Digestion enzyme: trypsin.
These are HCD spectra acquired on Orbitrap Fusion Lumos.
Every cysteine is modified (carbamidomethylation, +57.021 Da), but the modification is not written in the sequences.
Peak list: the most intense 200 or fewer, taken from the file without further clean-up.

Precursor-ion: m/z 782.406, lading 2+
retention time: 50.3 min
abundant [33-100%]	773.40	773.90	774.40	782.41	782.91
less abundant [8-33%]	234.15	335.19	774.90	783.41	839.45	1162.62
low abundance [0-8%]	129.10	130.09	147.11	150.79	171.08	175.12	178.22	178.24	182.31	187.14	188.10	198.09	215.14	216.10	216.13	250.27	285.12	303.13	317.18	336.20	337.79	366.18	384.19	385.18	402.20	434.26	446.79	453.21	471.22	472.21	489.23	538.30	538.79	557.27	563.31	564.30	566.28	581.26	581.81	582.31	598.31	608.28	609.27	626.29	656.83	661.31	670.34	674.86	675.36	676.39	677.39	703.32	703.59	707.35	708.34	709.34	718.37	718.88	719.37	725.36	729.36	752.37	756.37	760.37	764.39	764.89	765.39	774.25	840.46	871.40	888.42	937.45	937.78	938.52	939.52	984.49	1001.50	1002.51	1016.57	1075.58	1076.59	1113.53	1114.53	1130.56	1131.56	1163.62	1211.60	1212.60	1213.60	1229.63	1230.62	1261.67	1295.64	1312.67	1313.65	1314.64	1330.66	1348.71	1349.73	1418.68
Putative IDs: {"QSSVSHVYLEVTSK": 0.99}
Modifications: none; Bonds covered: 13 of 13
Marked peaks: 147.11 y1+, 234.15 y2+, 335.19 y3+, 434.26 y4+, 563.31 y5+, 676.39 y6+, 839.45 y7+, 938.52 y8+, 1075.58 y9+, 538.30 y9++, 1162.62 y10+, 581.81 y10++, 1348.71 y12+, 674.86 y12++, 718.37 y13++, 216.10 b2+, 303.13 b3+, 402.20 b4+, 489.23 b5+, 626.29 b6+, 725.36 b7+, 888.42 b8+, 1001.50 b9+, 1130.56 b10+, 1229.63 b11+, 1330.66 b12+, 129.10 y1-H2O+, 130.09 y1-NH3+, 216.13 y2-H2O+, 317.18 y3-H2O+, 198.09 b2-H2O+, 285.12 b3-H2O+, 384.19 b4-H2O+, 385.18 b4-NH3+, 471.22 b5-H2O+, 472.21 b5-NH3+, 608.28 b6-H2O+, 707.35 b7-H2O+, 708.34 b7-NH3+, 871.40 b8-NH3+, 984.49 b9-NH3+, 1113.53 b10-NH3+, 1211.60 b11-H2O+, 1212.60 b11-NH3+, 1312.67 b12-H2O+, 1313.65 b12-NH3+, 656.83 b12-H2O++, 188.10 a2+, 773.40 parent-H2O++, 773.90 parent-NH3++, 782.41 parent++, 336.20 y3+ iso1, 538.79 y9++ iso1, 582.31 y10++ iso1, 675.36 y12++ iso1, 677.39 y6+ iso1, 709.34 b7-NH3+ iso1, 718.88 y13++ iso1, 719.37 y13++ iso2, 774.40 parent-NH3++ iso1, 774.90 parent-NH3++ iso2, 782.91 parent++ iso1, 783.41 parent++ iso2, 840.46 y7+ iso1, 939.52 y8+ iso1, 1002.51 b9+ iso1, 1076.59 y9+ iso1, 1114.53 b10-NH3+ iso1, 1131.56 b10+ iso1, 1163.62 y10+ iso1, 1213.60 b11-NH3+ iso1, 1230.62 b11+ iso1, 1314.64 b12-NH3+ iso1